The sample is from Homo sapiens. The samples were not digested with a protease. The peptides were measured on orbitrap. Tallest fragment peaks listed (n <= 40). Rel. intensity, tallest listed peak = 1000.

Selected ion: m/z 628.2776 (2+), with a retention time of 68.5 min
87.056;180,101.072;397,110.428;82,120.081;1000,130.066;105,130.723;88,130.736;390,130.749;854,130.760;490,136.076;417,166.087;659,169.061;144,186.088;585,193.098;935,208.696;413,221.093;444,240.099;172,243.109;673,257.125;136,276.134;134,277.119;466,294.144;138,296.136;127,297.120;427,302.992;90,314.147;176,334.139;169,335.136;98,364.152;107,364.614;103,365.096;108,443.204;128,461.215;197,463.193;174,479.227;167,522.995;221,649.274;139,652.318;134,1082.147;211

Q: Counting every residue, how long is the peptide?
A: The peptide is 10 residues long.

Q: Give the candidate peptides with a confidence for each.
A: GYNQWQQGQF
Confidence in the match: confident, 99%

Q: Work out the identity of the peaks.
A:
N immonium 87.056
Q immonium 101.072
F immonium 120.081
Y immonium 136.076
y1 166.087
QG internal 186.088
a2 193.098
b2 221.093
NQ internal 243.109
QQ internal 257.125
y2-18 276.134
y2-17 277.119
y2 294.144
QQG internal 314.147
y3-17 334.139
b3 335.136
QWQ internal 443.204
y4-18 461.215
b4 463.193
y4 479.227
b5 649.274

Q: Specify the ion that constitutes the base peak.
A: That peak, m/z 120.081, is F immonium: the immonium ion of phenylalanine.

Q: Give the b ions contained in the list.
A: b2, b3, b4 and b5.

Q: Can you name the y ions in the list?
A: y1, y2 and y4.